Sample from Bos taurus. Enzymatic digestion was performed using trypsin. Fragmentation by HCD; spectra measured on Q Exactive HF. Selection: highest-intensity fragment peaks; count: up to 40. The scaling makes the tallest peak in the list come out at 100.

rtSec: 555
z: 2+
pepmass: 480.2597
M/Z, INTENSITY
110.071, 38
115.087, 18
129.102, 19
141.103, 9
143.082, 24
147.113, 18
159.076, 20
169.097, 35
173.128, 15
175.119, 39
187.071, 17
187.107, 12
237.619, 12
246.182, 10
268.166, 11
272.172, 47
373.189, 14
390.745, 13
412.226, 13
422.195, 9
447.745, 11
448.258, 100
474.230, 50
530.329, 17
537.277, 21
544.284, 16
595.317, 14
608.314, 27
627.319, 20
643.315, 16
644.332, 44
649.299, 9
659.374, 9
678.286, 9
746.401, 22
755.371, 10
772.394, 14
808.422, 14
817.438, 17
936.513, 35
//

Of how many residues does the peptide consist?
10 amino acid residues.

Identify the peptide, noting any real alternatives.
AAASEGVQVK
Assignment confidence: 99%
Competing matches: none

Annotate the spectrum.
y1 147.113; y2 246.182; y5 530.329; y6 659.374; y7 746.401; y8 817.438; b2 143.082; y1-H2O 129.102; a2 115.087

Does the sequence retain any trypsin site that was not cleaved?
Count: 0.

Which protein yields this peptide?
Methyl-CpG-binding protein 2 (MECP2, A0AAA9TXS8), residues 257 to 266.

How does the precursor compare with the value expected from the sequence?
The error is -3.7 ppm, given a calculated m/z of 480.2615.

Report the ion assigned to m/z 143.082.
m/z 143.082 is assigned as b2, that is, the first 2 residues (AA), charge 1+.